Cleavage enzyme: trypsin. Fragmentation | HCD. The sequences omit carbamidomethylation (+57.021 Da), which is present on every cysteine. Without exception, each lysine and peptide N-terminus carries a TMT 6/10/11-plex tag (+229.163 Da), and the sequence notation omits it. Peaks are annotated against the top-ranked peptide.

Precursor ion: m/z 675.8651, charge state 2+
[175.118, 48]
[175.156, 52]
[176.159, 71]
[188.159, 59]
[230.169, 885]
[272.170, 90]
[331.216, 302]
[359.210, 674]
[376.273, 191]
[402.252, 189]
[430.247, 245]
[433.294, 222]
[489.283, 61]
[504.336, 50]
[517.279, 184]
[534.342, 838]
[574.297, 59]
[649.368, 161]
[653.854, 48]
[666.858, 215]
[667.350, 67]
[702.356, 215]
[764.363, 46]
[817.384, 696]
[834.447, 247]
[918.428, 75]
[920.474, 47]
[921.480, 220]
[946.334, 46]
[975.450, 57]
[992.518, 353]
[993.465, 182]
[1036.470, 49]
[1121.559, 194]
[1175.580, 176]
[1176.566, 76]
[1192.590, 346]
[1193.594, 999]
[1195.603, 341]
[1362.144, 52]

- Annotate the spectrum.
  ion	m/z
y1	376.273
y2	433.294
y3	534.342
y4	649.368
y6	834.447
y7	921.480
y8	992.518
b1	359.210
b2	430.247
b3	517.279
b4	574.297
b5	702.356
b6	817.384
b7	918.428
b8	975.450
a1	331.216
a2	402.252
a3	489.283
p-H2O++	666.858
p-NH3++	667.350
intact tag	230.169

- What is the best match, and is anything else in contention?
  EASGQDTGK (0.99)